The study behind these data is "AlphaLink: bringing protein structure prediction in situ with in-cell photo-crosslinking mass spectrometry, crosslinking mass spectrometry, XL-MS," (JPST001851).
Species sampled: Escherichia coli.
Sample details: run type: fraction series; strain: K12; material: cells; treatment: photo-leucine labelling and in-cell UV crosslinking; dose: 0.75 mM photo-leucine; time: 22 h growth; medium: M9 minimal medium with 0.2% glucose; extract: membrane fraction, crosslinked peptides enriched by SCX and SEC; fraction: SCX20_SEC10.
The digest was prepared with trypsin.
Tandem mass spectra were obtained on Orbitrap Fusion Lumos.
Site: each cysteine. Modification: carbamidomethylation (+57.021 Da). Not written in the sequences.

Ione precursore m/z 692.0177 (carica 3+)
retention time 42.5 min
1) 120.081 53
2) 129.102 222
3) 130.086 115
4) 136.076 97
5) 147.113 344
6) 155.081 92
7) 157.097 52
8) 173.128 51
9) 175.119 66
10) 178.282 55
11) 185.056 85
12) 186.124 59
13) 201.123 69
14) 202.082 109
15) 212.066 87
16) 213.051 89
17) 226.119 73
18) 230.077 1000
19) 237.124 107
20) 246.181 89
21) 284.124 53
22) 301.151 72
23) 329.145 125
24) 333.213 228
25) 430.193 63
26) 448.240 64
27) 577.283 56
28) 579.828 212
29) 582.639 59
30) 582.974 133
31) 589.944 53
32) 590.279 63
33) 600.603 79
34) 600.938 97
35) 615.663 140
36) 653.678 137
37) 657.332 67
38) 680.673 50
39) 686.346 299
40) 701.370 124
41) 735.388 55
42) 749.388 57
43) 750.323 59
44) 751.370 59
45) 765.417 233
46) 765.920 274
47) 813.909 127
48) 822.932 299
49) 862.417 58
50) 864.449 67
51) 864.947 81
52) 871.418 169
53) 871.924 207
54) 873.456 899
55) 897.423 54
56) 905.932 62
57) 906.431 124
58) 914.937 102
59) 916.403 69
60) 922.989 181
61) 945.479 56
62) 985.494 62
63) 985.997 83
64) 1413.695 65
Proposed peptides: {"DNVTDKNELRQALEDSVK": "secure"}
PTMs: none | Elemental formula: C85H144N26O34 | Explained intensity: 80% | Backbone bonds with an ion: 13 of 17 | Source protein: Asparagine synthetase B [glutamine-hydrolyzing] (asnB, P22106)
Ion assignments: b2 at 230.077, y15^2 at 873.456, y1 at 147.113, precursor-NH3^3 at 686.346, y14^2 at 822.932, y13^2 M+1 at 765.920, y13^2 at 765.417, y3 at 333.213, y1-H2O at 129.102, y10^2 at 579.828, b15^2 M+1 at 871.924, y16^2 at 922.989, b15^2 at 871.418, y16^3 at 615.663, y17^3 at 653.678, b14^2 at 813.909, b3 at 329.145, y12^2 at 701.370, b16-NH3^2 at 906.431, y1-NH3 at 130.086, a2 at 202.082, b16^2 at 914.937, b2-NH3 at 213.051, y2 at 246.181, b2-H2O at 212.066, y15-NH3^2 at 864.947, a3 at 301.151, b8 at 916.403, internal-VT at 201.123, y15-H2O^2 at 864.449, b11^2 at 657.332, y4 at 448.240, b4 at 430.193, b16-H2O^2 at 905.932, y15^3 at 582.639, b15-H2O^2 at 862.417, b13^2 at 749.388, y5 at 577.283, internal-VT-CO at 173.128